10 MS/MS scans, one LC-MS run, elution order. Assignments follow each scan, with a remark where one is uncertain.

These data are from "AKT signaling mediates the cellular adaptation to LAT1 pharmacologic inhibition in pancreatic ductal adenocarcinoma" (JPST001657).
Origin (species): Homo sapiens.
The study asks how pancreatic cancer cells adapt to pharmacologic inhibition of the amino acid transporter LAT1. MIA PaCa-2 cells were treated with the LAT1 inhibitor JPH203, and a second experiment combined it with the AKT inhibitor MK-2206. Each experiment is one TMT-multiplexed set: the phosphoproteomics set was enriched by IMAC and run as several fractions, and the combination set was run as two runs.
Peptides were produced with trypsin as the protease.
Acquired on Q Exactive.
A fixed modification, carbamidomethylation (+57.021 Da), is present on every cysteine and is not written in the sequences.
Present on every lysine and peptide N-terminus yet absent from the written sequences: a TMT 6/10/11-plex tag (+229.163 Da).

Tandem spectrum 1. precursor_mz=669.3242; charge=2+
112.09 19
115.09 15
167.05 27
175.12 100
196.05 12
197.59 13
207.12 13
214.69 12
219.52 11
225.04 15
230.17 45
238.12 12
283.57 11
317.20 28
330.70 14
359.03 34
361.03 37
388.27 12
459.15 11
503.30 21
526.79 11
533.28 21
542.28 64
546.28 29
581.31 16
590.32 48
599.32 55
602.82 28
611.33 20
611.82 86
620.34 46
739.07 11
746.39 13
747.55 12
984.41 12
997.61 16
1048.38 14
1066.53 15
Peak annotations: {"imm(R-NH3)": 112.09, "y1+": 175.12, "whole tag": 230.17, "b1+": 317.20, "a2+": 388.27, "b3+": 503.30, "b8-H3PO4++": 533.28, "precursor-H3PO4++": 620.34, "b6-H3PO4+": 746.39}
Sequences that fit:
- SVSSSS(ph)YRR | weak
- SVSSS(ph)SYRR | very weak
- SVSS(ph)SSYRR | very weak
- SVSSSSY(ph)RR | very weak
These differ only in where the modification sits.

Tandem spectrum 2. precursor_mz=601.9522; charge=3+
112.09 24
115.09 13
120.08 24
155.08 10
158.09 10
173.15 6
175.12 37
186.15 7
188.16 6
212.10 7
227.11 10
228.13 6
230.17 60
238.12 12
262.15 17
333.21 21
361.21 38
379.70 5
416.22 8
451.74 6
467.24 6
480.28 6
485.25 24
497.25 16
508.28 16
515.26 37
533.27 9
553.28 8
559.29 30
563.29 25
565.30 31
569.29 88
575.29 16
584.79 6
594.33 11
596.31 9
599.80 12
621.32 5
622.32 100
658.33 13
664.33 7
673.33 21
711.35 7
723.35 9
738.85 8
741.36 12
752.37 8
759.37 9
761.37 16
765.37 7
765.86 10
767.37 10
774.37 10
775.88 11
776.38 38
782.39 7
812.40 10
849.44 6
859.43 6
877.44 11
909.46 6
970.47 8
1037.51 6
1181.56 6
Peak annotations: {"imm(R-NH3)": 112.09, "imm(F)": 120.08, "int GP": 155.08, "y1-NH3+": 158.09, "y1+": 175.12, "int GGP": 212.10, "whole tag": 230.17, "y2+": 262.15, "a1+": 333.21, "b1+": 361.21, "y7-H3PO4++": 379.70, "int TASR": 416.22, "a2+": 480.28, "b2+": 508.28, "y5-H3PO4+": 515.26, "b3+": 565.30, "precursor-H3PO4+++": 569.29, "a4+": 594.33, "b10++": 596.31, "y13-H3PO4++": 599.80, "b4+": 622.32, "y14-H3PO4++": 673.33, "a7+": 849.44, "b7-H2O+": 859.43, "b7+": 877.44}
Sequences that fit:
- MFGGPGTASRPSS(ph)SR | weak
- MFGGPGTASRPS(ph)SSR | very weak
- MFGGPGTAS(ph)RPSSSR | very weak
- MFGGPGTASRPSSS(ph)R | very weak
These differ only in where the modification sits.

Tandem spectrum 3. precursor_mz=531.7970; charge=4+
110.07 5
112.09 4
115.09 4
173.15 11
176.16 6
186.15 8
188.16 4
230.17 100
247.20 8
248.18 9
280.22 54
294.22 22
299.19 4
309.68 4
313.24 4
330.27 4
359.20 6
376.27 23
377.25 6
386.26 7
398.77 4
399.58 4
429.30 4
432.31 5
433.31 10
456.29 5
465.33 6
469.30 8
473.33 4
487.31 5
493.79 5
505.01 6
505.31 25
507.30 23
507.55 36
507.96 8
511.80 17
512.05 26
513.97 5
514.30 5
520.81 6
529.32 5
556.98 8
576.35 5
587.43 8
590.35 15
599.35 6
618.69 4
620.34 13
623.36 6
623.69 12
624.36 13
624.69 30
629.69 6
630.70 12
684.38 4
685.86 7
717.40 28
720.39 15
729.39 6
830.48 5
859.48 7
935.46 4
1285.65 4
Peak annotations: {"imm(R-NH3)": 112.09, "whole tag": 230.17, "b1++": 294.22, "y4++": 359.20, "y1+": 376.27, "b3-H3PO4++": 377.25, "b5-H3PO4++": 456.29, "y2-H2O+": 487.31, "y6++": 493.79, "y2+": 505.31, "precursor-H3PO4++++": 507.30, "precursor-H3PO4++++ iso1": 507.55, "b6-H3PO4++": 520.81, "b1+": 587.43, "y3+": 620.34, "y4+": 717.40, "y11-H3PO4++": 720.39, "y5+": 830.48}
Sequences that fit:
- KPS(ph)ASERLPDEK | weak
- KPSAS(ph)ERLPDEK | weak
These differ only in where the modification sits.

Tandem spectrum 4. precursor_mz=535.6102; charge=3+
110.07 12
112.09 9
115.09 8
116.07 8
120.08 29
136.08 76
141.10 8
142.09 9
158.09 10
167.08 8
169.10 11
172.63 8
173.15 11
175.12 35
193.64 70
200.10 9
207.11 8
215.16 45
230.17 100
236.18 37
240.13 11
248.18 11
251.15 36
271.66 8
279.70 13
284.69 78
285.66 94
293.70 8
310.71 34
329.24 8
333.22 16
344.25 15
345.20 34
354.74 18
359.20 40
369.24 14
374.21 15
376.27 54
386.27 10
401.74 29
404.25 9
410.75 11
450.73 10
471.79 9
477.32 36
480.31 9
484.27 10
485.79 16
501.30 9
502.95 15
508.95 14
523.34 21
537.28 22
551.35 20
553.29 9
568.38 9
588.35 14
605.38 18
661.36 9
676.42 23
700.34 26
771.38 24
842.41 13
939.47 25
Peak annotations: {"imm(R-NH3)": 112.09, "imm(Y)": 136.08, "y1-NH3+": 158.09, "y1+": 175.12, "b1++": 193.64, "whole tag": 230.17, "int PAA": 240.13, "b3-H3PO4++": 284.69, "b4-H3PO4++": 333.22, "y3+": 374.21, "b1+": 386.27, "b6-H3PO4++": 404.25, "b7-H3PO4++": 485.79, "precursor-H3PO4+++": 502.95, "y4+": 537.28, "b3-H3PO4+": 568.38, "y5+": 700.34, "y6+": 771.38, "y7+": 842.41, "y8+": 939.47}
Sequences that fit:
- RLS(ph)PAAYYAQR | very strong
Residues whose order the peaks leave open: L2-S3, A9-Q10

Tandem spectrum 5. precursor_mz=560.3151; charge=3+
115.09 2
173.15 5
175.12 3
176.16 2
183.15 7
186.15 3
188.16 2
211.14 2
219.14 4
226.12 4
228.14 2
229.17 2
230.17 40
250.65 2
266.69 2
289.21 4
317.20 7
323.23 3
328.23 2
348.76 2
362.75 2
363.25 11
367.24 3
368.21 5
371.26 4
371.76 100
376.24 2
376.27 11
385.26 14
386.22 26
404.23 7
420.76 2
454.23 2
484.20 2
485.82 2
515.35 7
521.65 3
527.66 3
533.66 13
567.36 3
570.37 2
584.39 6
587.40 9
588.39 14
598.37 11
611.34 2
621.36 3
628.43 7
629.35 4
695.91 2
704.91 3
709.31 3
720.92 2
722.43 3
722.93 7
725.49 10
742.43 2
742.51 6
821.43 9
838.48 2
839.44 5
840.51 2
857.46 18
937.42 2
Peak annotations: {"int PL-CO": 183.15, "int PL": 211.14, "int PQ": 226.12, "whole tag": 230.17, "y2++": 266.69, "a1+": 289.21, "b1+": 317.20, "y3++": 323.23, "y4-NH3++": 363.25, "int PLR": 367.24, "y4++": 371.76, "y1+": 376.27, "b2-H3PO4+": 386.22, "y5-NH3++": 420.76, "int PQLD": 454.23, "b2+": 484.20, "y6++": 485.82, "y2-NH3+": 515.35, "precursor-H3PO4+++": 527.66, "y8++": 598.37, "b4-H3PO4+": 611.34, "y3-NH3+": 628.43, "b4+": 709.31, "y4-NH3+": 725.49, "y4+": 742.51, "b6-H3PO4+": 839.44, "y5-NH3+": 840.51, "b6+": 937.42}
Sequences that fit:
- SS(ph)PQLDPLRK | very strong
Residues whose order the peaks leave open: P3-Q4, L5-D6

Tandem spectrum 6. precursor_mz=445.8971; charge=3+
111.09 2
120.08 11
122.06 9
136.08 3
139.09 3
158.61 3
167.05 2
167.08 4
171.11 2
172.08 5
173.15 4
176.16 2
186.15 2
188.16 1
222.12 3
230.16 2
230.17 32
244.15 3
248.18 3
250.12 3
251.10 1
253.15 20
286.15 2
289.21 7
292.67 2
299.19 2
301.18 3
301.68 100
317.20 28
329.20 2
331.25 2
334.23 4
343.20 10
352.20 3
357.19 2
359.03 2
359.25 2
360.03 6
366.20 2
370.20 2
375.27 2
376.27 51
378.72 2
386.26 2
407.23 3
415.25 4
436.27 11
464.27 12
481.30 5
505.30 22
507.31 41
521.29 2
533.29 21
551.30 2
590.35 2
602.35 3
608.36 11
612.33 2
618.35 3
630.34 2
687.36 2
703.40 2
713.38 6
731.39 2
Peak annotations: {"imm(F)": 120.08, "whole tag": 230.17, "a1+": 289.21, "b1+": 317.20, "y1-NH3+": 359.25, "y1+": 376.27, "a2+": 436.27, "b2+": 464.27, "y2+": 507.31, "b3-H3PO4+": 533.29, "y3-H2O+": 590.35, "y3+": 608.36, "b4-H3PO4+": 630.34, "b5-H3PO4+": 731.39}
Sequences that fit:
- SFS(ph)PTMK | strong
Residues whose order the peaks leave open: S3-P4

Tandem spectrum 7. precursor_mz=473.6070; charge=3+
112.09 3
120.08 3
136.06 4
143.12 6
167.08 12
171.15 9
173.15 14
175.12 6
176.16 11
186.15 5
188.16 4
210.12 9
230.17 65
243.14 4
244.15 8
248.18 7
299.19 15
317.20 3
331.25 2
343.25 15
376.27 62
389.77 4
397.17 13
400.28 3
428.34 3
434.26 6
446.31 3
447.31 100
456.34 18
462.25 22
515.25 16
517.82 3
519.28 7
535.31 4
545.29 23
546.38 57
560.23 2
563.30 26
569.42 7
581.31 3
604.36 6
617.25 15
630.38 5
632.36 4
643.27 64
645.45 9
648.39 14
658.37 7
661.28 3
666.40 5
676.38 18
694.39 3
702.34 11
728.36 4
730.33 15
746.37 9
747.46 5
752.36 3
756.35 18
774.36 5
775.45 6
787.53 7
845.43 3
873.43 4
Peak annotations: {"whole tag": 230.17, "y1+": 376.27, "b1+": 397.17, "y2+": 447.31, "b2-H3PO4+": 462.25, "y3+": 546.38, "b2+": 560.23, "b3-H3PO4+": 563.30, "b3-H2O+": 643.27, "y4+": 645.45, "b3+": 661.28, "b4-H3PO4+": 676.38, "a4+": 746.37, "b4-H2O+": 756.35, "b4+": 774.36, "b5-H3PO4+": 775.45, "a5+": 845.43, "b5+": 873.43}
Sequences that fit:
- S(ph)YTLVVAK | very strong
Residues whose order the peaks leave open: none

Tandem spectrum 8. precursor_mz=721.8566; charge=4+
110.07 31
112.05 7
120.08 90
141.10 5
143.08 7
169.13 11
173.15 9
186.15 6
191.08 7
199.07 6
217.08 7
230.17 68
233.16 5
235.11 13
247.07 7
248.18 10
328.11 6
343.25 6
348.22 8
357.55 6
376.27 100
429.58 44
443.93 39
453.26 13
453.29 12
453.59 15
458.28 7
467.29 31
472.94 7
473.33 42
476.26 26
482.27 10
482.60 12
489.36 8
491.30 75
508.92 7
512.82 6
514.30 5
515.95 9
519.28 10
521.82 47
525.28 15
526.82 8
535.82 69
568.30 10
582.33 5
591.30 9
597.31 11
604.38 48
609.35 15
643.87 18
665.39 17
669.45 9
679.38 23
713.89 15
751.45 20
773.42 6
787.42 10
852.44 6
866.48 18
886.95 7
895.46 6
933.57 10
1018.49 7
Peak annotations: {"imm(H)": 110.07, "imm(F)": 120.08, "int SE-H2O": 199.07, "int SE": 217.08, "whole tag": 230.17, "int MD": 247.07, "b6+++": 357.55, "y1+": 376.27, "b5-H2O++": 458.28, "b5++": 467.29, "y2+": 491.30, "b6-H2O++": 526.82, "b6++": 535.82, "y3+": 604.38, "b7++": 609.35, "b8-H3PO4++": 643.87, "b9-H3PO4++": 679.38, "y4+": 751.45, "b11-H3PO4++": 787.42, "y5+": 866.48, "b13-H3PO4++": 895.46, "b5+": 933.57, "b15-H3PO4++": 1018.49}
Sequences that fit:
- KATSSHFS(ph)ASEESMDFLDK | very strong
Residues whose order the peaks leave open: K1-S5, S8-M14

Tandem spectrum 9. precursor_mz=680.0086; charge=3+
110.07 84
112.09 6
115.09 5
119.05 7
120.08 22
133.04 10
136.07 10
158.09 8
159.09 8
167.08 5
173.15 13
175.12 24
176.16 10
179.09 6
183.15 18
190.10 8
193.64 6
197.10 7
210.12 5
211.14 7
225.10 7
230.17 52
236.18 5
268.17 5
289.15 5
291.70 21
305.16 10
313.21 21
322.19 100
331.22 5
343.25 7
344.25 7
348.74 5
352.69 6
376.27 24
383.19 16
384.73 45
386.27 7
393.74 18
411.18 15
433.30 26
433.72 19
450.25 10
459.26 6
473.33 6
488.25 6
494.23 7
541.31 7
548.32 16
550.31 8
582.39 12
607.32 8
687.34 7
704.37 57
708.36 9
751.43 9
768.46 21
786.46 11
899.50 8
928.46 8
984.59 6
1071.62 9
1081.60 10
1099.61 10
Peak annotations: {"imm(H)": 110.07, "imm(R-NH3)": 112.09, "imm(F)": 120.08, "y1-NH3+": 158.09, "y1+": 175.12, "int PL-CO": 183.15, "b1++": 193.64, "int SH-CO": 197.10, "int PL": 211.14, "int SH": 225.10, "whole tag": 230.17, "int PLG": 268.17, "b3-H3PO4++": 291.70, "y2-NH3+": 305.16, "y2+": 322.19, "y6++": 352.69, "int PLGD": 383.19, "b5-H3PO4++": 384.73, "b1+": 386.27, "b5++": 433.72, "b6-H3PO4++": 450.25, "y4+": 494.23, "b8-H3PO4++": 550.31, "b3-H3PO4+": 582.39, "y5+": 607.32, "y6-NH3+": 687.34, "y6+": 704.37, "b5-H3PO4+": 768.46, "b6-H3PO4+": 899.50, "y8+": 928.46, "b8-H3PO4+": 1099.61}
Sequences that fit:
- RLT(ph)ADMISHPLGDFR | very strong
Residues whose order the peaks leave open: L2-D5, M6-I7, S8-H9, G12-D13

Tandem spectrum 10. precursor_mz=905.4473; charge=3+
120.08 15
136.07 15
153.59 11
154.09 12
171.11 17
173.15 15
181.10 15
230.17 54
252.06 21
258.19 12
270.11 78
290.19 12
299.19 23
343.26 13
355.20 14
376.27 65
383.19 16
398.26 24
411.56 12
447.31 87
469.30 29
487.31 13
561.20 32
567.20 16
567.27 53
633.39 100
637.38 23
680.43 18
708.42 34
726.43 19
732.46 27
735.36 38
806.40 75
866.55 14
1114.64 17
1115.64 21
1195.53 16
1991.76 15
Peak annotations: {"imm(F)": 120.08, "int VA": 171.11, "whole tag": 230.17, "int PGD": 270.11, "y1+": 376.27, "int PGDL": 383.19, "b2-H3PO4+": 398.26, "y2+": 447.31, "b3-H3PO4+": 469.30, "int PTSCD": 561.20, "b3+": 567.27, "y3+": 633.39, "b5-H3PO4+": 637.38, "b6-H3PO4+": 708.42, "y4+": 732.46, "b5+": 735.36, "b6+": 806.40, "y8+": 1114.64, "y8+ iso1": 1115.64}
Sequences that fit:
- S(ph)VAPAAPTSCDFSPGDLVWAK | strong
Residues whose order the peaks leave open: S1-A3, P4-A5, P7-S13, P14-L17